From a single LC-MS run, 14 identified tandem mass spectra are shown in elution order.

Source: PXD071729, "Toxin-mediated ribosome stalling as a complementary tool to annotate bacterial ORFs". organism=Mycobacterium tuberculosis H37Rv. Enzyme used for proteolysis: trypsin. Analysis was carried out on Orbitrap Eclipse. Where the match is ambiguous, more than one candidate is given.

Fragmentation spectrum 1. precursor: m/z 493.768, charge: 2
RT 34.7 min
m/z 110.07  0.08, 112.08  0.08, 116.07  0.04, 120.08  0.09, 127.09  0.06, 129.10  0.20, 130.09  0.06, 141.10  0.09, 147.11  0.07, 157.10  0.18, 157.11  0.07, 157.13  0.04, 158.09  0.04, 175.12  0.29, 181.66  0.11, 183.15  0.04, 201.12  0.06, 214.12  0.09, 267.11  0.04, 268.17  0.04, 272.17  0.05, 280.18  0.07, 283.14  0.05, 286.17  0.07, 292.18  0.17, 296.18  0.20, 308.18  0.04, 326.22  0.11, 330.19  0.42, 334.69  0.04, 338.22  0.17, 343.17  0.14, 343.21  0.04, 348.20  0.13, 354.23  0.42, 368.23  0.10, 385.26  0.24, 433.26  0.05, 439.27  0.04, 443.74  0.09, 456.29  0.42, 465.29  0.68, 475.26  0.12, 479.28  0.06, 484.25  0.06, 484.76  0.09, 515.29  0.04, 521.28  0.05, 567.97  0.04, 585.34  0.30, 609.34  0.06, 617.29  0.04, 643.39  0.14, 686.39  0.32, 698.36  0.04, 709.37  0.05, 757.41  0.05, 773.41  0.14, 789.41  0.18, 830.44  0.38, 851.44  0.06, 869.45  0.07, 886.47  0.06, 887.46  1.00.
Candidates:
1) VGGSTEAPLR - 99%
Theoretical neutral mass: 985.5193 Da; Cleavages seen: 8 of 9; Organism: Mycobacterium tuberculosis; Residues whose order the peaks leave open: P8-L9
Peak assignments: 129.10 = a2, 157.10 = b2, 157.11 = y1-H2O, 158.09 = y1-NH3, 175.12 = y1, 214.12 = b3, 283.14 = b4-H2O, 334.69 = y6-H2O^2, 368.23 = y3-NH3, 385.26 = y3, 456.29 = y4, 484.76 = prec-H2O^2, 585.34 = y5, 686.39 = y6, 773.41 = y7, 830.44 = y8, 869.45 = y9-H2O, 887.46 = y9

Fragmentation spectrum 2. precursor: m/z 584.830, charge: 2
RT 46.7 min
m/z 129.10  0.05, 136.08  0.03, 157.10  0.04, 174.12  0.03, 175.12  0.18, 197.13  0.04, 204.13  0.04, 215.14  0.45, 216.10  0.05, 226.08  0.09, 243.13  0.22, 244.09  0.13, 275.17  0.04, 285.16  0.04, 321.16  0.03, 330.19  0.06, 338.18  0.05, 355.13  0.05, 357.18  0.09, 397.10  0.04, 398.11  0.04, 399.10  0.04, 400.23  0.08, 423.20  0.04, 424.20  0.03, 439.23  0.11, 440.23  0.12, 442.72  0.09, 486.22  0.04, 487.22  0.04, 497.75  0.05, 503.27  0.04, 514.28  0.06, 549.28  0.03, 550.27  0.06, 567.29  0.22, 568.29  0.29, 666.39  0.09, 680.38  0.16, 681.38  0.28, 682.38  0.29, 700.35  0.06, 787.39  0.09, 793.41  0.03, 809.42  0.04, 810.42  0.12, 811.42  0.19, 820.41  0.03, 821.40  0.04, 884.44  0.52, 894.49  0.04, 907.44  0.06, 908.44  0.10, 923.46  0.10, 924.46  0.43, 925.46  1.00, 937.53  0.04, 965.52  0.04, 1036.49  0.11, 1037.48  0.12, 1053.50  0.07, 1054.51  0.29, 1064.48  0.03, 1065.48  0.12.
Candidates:
1) ARPVLEPMAGK - 90%
Theoretical neutral mass: 1167.6434 Da; Cleavages seen: 3 of 10; Organism: Mycobacterium tuberculosis; Residues whose order the peaks leave open: A1-E6, P7-M8, G10-K11
Peak assignments: 129.10 = y1-H2O, 204.13 = y2, 275.17 = y3, 439.23 = b8-NH3^2, 503.27 = y5, 666.39 = b6, 894.49 = b8, 937.53 = a9, 965.52 = b9

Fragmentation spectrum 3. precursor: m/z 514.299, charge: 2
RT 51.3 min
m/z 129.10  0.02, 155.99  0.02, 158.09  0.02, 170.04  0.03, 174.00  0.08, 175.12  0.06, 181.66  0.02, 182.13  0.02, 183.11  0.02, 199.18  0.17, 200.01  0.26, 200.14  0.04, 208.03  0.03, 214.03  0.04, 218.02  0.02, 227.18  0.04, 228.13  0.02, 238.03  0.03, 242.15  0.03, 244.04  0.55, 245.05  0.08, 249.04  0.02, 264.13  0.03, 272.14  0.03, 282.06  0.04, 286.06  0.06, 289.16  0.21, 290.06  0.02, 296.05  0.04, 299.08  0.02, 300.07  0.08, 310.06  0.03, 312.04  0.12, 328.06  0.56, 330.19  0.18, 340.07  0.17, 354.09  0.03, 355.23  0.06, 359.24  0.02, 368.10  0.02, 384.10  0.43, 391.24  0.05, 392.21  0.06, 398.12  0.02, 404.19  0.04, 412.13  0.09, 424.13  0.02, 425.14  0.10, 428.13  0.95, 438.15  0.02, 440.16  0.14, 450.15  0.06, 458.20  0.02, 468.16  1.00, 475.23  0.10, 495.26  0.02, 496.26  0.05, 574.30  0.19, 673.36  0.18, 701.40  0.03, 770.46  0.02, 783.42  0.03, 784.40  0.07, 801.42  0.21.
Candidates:
1) LIQVVADNR - 99%
Theoretical neutral mass: 1026.5822 Da; Cleavages seen: 7 of 8; Organism: Mycobacterium tuberculosis; Residues whose order the peaks leave open: none
Peak assignments: 158.09 = y1-NH3, 175.12 = y1, 199.18 = a2, 227.18 = b2, 272.14 = y2-NH3, 289.16 = y2, 355.23 = b3, 392.21 = y7-H2O^2, 404.19 = y3, 458.20 = y4-NH3, 475.23 = y4, 574.30 = y5, 673.36 = y6, 783.42 = y7-H2O, 784.40 = y7-NH3, 801.42 = y7

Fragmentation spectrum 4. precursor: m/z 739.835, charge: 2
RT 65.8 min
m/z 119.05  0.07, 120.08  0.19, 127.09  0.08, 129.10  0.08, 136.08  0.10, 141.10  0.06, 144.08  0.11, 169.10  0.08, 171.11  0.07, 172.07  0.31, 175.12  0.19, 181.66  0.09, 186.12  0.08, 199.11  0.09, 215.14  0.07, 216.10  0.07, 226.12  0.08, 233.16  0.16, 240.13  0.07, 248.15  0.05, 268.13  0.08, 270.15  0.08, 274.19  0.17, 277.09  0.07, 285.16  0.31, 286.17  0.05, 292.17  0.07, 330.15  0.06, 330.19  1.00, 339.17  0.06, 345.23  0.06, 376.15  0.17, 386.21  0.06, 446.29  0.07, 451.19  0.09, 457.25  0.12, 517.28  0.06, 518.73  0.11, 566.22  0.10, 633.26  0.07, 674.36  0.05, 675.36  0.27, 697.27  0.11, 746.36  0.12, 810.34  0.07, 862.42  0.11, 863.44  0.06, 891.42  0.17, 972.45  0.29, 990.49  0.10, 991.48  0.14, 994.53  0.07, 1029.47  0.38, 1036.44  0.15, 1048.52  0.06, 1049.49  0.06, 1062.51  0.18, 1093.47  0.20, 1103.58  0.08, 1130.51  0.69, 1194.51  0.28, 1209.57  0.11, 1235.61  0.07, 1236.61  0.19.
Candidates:
1) NGITGPELMDEM(ox)R - 98%
Theoretical neutral mass: 1477.6541 Da; Cleavages seen: 9 of 12; Organism: Mycobacterium tuberculosis; Residues whose order the peaks leave open: N1-G2, P6-E7, E11-M12
Peak assignments: 144.08 = a2, 172.07 = b2, 175.12 = y1, 268.13 = b3-NH3, 285.16 = b3, 386.21 = b4, 451.19 = y3, 518.73 = y8^2, 566.22 = y4, 697.27 = y5, 746.36 = y6-CH4SO, 810.34 = y6, 972.45 = y8-CH4SO, 1029.47 = y9-CH4SO, 1036.44 = y8, 1093.47 = y9, 1130.51 = y10-CH4SO, 1194.51 = y10

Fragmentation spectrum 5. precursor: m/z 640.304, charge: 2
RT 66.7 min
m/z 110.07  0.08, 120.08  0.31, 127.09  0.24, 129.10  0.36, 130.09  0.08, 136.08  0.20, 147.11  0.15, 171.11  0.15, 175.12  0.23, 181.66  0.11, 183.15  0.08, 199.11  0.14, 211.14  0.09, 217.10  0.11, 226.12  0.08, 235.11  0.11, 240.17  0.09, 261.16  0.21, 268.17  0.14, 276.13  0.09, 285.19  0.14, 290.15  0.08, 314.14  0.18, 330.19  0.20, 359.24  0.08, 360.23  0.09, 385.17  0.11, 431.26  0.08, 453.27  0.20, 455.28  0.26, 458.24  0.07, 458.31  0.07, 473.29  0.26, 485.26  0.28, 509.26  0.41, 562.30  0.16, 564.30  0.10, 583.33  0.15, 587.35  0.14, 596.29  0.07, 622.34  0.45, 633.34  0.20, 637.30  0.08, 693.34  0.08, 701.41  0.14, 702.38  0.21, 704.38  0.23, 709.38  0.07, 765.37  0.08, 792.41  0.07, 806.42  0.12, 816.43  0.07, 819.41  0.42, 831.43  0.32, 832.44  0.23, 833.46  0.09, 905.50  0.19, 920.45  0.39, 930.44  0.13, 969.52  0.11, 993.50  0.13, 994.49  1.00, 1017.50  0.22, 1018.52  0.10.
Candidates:
1) FDPTDAAMAAAAK - 99%
Theoretical neutral mass: 1278.5914 Da; Cleavages seen: 9 of 12; Organism: Mycobacterium tuberculosis; Residues whose order the peaks leave open: F1-D2
Peak assignments: 120.08 = Imm-F, 129.10 = y1-H2O, 130.09 = y1-NH3, 147.11 = y1, 235.11 = a2, 314.14 = internal DPT, 360.23 = y4, 385.17 = internal PTDA, 431.26 = y5, 509.26 = y11^2, 562.30 = y6, 633.34 = y7, 704.38 = y8, 819.41 = y9, 920.45 = y10, 1017.50 = y11

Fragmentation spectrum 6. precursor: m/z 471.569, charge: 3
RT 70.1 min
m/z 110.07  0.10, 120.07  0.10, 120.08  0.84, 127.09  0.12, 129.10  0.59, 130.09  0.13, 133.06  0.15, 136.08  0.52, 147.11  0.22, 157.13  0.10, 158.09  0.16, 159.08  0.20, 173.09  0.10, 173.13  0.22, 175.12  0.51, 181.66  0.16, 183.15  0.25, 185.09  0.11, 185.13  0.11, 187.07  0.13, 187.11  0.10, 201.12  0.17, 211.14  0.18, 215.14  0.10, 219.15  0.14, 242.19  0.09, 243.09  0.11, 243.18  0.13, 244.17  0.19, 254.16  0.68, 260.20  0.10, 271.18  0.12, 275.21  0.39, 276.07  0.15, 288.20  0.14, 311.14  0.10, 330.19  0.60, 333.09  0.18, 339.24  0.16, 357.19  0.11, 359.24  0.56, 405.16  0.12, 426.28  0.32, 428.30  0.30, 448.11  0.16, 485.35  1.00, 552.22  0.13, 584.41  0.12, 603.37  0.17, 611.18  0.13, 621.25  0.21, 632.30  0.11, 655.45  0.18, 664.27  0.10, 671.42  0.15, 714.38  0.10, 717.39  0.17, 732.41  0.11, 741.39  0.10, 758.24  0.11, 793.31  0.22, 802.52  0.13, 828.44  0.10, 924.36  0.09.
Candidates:
1) DC(cam)GDYFAVPIKK - 99%
Theoretical neutral mass: 1411.6806 Da; Cleavages seen: 9 of 11; Organism: Mycobacterium tuberculosis; Residues whose order the peaks leave open: D1-C2, P9-I10
Peak assignments: 120.08 = Imm-F, 129.10 = y1-H2O, 130.09 = y1-NH3, 136.08 = Imm-Y, 147.11 = y1, 243.18 = y4^2, 275.21 = y2, 276.07 = b2, 333.09 = b3, 339.24 = internal PIK, 448.11 = b4, 485.35 = y4, 584.41 = y5, 611.18 = b5, 655.45 = y6, 758.24 = b6, 802.52 = y7

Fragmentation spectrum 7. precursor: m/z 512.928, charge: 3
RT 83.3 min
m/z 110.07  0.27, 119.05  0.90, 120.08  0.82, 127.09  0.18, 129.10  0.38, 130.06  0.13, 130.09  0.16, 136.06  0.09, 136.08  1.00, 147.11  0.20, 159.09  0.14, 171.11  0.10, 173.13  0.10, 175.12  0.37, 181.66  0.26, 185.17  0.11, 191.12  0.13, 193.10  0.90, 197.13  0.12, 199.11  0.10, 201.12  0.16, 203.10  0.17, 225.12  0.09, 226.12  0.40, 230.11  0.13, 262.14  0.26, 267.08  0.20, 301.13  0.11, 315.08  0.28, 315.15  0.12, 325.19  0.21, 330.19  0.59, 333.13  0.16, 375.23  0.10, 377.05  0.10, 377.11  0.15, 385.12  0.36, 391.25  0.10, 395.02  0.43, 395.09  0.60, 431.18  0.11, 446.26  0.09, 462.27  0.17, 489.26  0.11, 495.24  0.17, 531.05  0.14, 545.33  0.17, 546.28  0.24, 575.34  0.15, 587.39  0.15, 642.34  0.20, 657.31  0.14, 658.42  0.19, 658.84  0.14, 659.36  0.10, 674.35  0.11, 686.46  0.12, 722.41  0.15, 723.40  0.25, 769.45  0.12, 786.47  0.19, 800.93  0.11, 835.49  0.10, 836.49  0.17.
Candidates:
1) GYTEYHQLGLIDK - 99%
Theoretical neutral mass: 1535.7620 Da; Cleavages seen: 8 of 12; Organism: Mycobacterium tuberculosis; Residues whose order the peaks leave open: G1-Y2, T3-Y5, G9-L10
Peak assignments: 110.07 = Imm-H, 129.10 = y1-H2O, 130.09 = y1-NH3, 136.08 = Imm-Y, 147.11 = y1, 193.10 = a2, 262.14 = y2, 375.23 = y3, 431.18 = b7-H2O^2, 462.27 = y8^2, 545.33 = y5, 658.42 = y6, 658.84 = y11^2, 769.45 = y7-NH3, 786.47 = y7

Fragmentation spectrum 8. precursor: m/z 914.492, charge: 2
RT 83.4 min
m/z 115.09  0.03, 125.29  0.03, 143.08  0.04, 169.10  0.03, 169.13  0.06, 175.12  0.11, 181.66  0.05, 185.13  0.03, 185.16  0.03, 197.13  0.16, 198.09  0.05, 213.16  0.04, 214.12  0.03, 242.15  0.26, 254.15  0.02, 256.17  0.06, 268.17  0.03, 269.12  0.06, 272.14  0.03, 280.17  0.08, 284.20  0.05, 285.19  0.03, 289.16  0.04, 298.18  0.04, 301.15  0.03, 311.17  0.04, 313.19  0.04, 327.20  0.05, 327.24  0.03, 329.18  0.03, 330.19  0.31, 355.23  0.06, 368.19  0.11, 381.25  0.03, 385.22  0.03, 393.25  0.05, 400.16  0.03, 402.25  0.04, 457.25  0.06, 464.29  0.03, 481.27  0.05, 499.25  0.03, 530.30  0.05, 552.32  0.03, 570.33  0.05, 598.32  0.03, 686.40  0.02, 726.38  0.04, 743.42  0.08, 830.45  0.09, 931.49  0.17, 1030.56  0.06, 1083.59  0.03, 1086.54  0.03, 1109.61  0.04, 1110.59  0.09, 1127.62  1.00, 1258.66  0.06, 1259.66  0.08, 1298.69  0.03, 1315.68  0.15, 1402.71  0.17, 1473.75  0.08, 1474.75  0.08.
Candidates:
1) AAVLASGMPVTSGGVQLNR - 99%
Theoretical neutral mass: 1826.9673 Da; Cleavages seen: 16 of 18; Organism: Mycobacterium tuberculosis; Residues whose order the peaks leave open: G14-V15
Peak assignments: 115.09 = a2, 143.08 = b2, 169.13 = internal PV-CO, 175.12 = y1, 185.13 = internal LA, 185.16 = internal VL-CO, 197.13 = internal PV, 213.16 = internal VL, 214.12 = internal GGV, 242.15 = b3, 272.14 = y2-NH3, 280.17 = internal PVT-H2O, 284.20 = internal AVL, 289.16 = y2, 298.18 = internal PVT, 301.15 = internal SGGV, 327.24 = a4, 329.18 = internal LASG, 355.23 = b4, 385.22 = y3-NH3, 402.25 = y3, 457.25 = y9-H2O^2, 499.25 = internal PVTSGG, 530.30 = y4, 552.32 = b7-H2O, 570.33 = b7, 686.40 = y6, 743.42 = y7, 830.45 = y8, 931.49 = y9, 1030.56 = y10, 1109.61 = y11-H2O, 1110.59 = y11-NH3, 1127.62 = y11, 1258.66 = y12, 1259.66 = y12 isotope, 1298.69 = b15, 1315.68 = y13, 1402.71 = y14, 1473.75 = y15, 1474.75 = y15 isotope

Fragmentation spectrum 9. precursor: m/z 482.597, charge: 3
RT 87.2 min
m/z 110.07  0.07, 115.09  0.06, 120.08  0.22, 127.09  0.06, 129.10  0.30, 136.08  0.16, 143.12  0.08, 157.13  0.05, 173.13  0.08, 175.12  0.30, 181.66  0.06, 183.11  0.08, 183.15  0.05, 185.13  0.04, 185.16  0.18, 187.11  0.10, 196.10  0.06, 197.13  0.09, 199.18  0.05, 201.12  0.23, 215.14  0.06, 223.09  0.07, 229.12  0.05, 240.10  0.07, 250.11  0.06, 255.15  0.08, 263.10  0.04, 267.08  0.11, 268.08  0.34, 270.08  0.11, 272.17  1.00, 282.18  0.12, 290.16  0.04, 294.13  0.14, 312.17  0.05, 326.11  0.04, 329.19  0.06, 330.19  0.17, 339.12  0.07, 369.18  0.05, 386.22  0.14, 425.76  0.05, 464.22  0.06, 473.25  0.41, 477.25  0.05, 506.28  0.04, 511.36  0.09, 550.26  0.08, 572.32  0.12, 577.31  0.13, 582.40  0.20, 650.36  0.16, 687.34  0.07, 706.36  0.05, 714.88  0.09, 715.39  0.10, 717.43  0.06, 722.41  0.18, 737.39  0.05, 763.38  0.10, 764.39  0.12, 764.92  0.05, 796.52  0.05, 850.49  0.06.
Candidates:
1) VTVIAAGFDVSGPGR - 99%
Theoretical neutral mass: 1444.7674 Da; Cleavages seen: 7 of 14; Organism: Mycobacterium tuberculosis; Residues whose order the peaks leave open: V1-T2, V3-F8, P13-G14
Peak assignments: 120.08 = Imm-F, 173.13 = a2, 175.12 = y1, 183.11 = b2-H2O, 201.12 = b2, 282.18 = b3-H2O, 312.17 = y3-NH3, 329.19 = y3, 369.18 = y4-NH3, 386.22 = y4, 473.25 = y5, 572.32 = y6, 687.34 = y7
Further peaks fit a co-eluting peptide: KAVVIAVGGVYDPR, 3+, precursor 481.95. Ions: 272.17 = y2, 511.36 = b5, 550.26 = y4, 582.40 = b6, 763.38 = y7

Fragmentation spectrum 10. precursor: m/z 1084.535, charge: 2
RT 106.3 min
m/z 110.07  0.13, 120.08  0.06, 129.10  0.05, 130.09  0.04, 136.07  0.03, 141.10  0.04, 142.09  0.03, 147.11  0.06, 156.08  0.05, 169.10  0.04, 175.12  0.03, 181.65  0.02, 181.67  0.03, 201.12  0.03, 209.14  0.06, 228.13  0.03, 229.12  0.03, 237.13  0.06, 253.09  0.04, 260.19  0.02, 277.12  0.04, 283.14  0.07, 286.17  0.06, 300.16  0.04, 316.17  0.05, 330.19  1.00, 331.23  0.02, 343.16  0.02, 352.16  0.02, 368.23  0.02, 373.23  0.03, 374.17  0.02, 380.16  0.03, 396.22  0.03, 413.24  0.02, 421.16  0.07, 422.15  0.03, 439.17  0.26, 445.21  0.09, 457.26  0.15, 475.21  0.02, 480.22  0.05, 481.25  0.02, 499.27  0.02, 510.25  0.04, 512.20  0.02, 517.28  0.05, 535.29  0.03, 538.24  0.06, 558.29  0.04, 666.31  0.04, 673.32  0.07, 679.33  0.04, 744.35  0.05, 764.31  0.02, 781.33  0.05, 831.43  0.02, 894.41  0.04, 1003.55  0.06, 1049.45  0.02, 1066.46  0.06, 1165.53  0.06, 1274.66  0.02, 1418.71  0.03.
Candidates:
1) WDHVQDIGDVPAFELDAIK - 99%
Theoretical neutral mass: 2167.0586 Da; Cleavages seen: 10 of 18; Organism: Mycobacterium tuberculosis; Residues whose order the peaks leave open: W1-H3, G8-D9, P11-D16
Peak assignments: 110.07 = Imm-H, 120.08 = Imm-F, 129.10 = y1-H2O, 130.09 = y1-NH3, 147.11 = y1, 260.19 = y2, 300.16 = internal LDA, 316.17 = internal PAF, 331.23 = y3, 343.16 = internal VQD, 352.16 = internal DHV, 413.24 = internal LDAI, 421.16 = b3-H2O, 439.17 = b3, 445.21 = internal PAFE, 480.22 = internal DHVQ, 510.25 = a4, 538.24 = b4, 666.31 = b5, 673.32 = internal PAFELD, 764.31 = b6-NH3, 781.33 = b6, 894.41 = b7, 1003.55 = y9, 1049.45 = b9-NH3, 1066.46 = b9, 1165.53 = b10, 1274.66 = y12

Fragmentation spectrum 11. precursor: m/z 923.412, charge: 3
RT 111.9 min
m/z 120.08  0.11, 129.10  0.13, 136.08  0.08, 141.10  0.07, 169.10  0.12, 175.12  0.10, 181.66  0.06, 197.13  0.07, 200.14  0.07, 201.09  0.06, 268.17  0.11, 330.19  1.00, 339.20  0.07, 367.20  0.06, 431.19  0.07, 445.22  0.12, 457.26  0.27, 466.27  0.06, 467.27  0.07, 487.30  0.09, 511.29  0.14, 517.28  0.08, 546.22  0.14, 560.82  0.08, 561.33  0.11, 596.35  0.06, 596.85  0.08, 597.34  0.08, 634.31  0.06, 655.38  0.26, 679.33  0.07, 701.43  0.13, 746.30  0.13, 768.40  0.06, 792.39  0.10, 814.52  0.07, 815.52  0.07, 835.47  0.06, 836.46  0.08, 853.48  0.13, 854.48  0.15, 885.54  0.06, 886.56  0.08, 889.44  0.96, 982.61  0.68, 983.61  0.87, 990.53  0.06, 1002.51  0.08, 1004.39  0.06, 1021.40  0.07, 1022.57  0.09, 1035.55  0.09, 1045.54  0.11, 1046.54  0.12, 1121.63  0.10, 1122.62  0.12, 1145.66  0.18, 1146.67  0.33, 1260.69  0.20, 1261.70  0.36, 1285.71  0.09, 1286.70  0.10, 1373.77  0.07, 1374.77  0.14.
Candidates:
1) TDNGEEFEVPFADDAEIPGTWLC(cam)R - 90%
Theoretical neutral mass: 2767.2072 Da; Cleavages seen: 6 of 23; Organism: Mycobacterium tuberculosis; Residues whose order the peaks leave open: T1-V9, P10-E16, G19-T20, W21-C23
Peak assignments: 120.08 = Imm-F, 175.12 = y1, 445.22 = y7^2, 634.31 = y4, 792.39 = y6, 889.44 = y7, 1002.51 = y8, 1004.39 = b9-NH3, 1021.40 = b9
Further peaks fit a co-eluting peptide: SAAKPTVPTPAVAAELDYPALTLAQLR, 3+, precursor 922.18. Ions: 487.30 = y4, 655.38 = b7, 701.43 = y6, 814.52 = y7, 853.48 = b9, 982.61 = y9, 1260.69 = y11

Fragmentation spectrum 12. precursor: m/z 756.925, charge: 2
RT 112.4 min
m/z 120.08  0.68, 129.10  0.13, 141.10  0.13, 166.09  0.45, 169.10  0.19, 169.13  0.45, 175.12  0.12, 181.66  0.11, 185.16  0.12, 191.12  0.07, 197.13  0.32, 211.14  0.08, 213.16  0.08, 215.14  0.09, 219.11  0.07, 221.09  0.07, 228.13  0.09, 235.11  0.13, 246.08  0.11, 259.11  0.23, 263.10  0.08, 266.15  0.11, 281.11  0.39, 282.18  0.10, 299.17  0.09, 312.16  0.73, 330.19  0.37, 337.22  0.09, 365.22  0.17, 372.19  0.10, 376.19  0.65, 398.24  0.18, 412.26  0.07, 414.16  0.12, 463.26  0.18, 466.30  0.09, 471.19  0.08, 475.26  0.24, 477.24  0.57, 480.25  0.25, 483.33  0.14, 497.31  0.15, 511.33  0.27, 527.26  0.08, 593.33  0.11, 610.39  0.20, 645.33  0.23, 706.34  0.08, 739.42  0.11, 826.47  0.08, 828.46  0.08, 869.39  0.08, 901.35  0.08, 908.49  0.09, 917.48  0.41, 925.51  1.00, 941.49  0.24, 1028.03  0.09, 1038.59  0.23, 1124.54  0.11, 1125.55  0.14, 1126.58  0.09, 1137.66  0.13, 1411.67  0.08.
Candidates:
1) (ac)-SFVVLPPEINSLR - 90%
Theoretical neutral mass: 1511.8348 Da; Cleavages seen: 5 of 12; Organism: Mycobacterium tuberculosis; Residues whose order the peaks leave open: S1-V3, P7-L12
Peak assignments: 120.08 = Imm-F, 175.12 = y1, 259.11 = b2-H2O, 376.19 = b3, 463.26 = y8^2, 475.26 = b4, 828.46 = y7, 908.49 = y8-NH3, 925.51 = y8, 1038.59 = y9, 1137.66 = y10
Further peaks fit a co-eluting peptide: LGIGAVVTDDPSNDGVLPAPVDF, 3+, precursor 756.72. Ions: 166.09 = y1, 281.11 = y2, 412.26 = b5, 477.24 = y4, 511.33 = b6, 610.39 = b7, 645.33 = y6, 826.47 = b9, 941.49 = b10, 1411.67 = b15

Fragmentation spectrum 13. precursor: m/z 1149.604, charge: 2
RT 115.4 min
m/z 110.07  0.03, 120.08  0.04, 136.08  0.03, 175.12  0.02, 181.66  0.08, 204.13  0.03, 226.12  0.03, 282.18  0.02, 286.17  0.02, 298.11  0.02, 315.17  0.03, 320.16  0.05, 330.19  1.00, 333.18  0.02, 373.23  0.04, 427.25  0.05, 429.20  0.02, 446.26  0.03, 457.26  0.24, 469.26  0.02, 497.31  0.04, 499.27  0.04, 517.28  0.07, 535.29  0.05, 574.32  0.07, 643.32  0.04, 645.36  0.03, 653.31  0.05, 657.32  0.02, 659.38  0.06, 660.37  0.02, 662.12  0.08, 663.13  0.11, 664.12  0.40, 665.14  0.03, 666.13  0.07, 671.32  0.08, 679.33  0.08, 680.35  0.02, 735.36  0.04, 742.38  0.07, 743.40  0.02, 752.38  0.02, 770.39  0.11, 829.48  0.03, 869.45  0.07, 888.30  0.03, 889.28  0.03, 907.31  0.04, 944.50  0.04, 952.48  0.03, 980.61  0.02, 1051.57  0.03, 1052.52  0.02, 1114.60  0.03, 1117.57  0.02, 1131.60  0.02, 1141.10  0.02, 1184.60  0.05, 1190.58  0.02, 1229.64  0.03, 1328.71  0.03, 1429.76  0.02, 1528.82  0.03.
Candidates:
1) LGFESHVVTVDGLDALAGALEGK - 99%
Theoretical neutral mass: 2297.1903 Da; Cleavages seen: 13 of 22; Organism: Mycobacterium tuberculosis; Residues whose order the peaks leave open: L1-H6, G12-L13, A15-L16, G18-A19, G22-K23
Peak assignments: 110.07 = Imm-H, 120.08 = Imm-F, 204.13 = y2, 315.17 = y3-H2O, 333.18 = y3, 446.26 = y4, 574.32 = y6, 643.32 = a6, 645.36 = y7, 653.31 = b6-H2O, 671.32 = b6, 735.36 = b14^2, 742.38 = a7, 752.38 = b7-H2O, 770.39 = b7, 829.48 = y9, 869.45 = b8, 944.50 = y10, 952.48 = b9-H2O, 1051.57 = b10-H2O, 1114.60 = y12, 1141.10 = prec-NH3^2, 1184.60 = b11, 1229.64 = y13, 1328.71 = y14, 1429.76 = y15, 1528.82 = y16

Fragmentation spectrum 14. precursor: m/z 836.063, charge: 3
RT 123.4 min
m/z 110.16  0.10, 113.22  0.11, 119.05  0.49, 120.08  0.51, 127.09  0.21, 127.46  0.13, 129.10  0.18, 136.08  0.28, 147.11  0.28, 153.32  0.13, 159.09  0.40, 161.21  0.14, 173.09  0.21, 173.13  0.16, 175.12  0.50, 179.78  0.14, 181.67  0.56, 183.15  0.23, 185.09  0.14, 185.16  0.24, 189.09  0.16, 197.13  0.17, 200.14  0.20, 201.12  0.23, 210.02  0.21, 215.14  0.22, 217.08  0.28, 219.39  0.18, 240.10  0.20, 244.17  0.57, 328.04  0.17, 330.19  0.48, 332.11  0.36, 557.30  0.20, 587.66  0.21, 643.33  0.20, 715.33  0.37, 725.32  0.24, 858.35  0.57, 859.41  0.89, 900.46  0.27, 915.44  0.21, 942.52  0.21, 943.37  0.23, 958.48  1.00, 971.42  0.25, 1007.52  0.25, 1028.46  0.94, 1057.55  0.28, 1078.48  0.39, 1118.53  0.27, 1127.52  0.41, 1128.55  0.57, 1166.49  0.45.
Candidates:
1) TDDPGSGFTTVWNAVVSELNGDPK - 90%
Theoretical neutral mass: 2505.1660 Da; Cleavages seen: 7 of 23; Organism: Mycobacterium tuberculosis; Residues whose order the peaks leave open: T1-D2, P4-A14, S17-D22
Peak assignments: 120.08 = Imm-F, 129.10 = y1-H2O, 147.11 = y1, 159.09 = Imm-W, 189.09 = a2, 217.08 = b2, 244.17 = y2, 332.11 = b3, 859.41 = y8, 958.48 = y9, 1057.55 = y10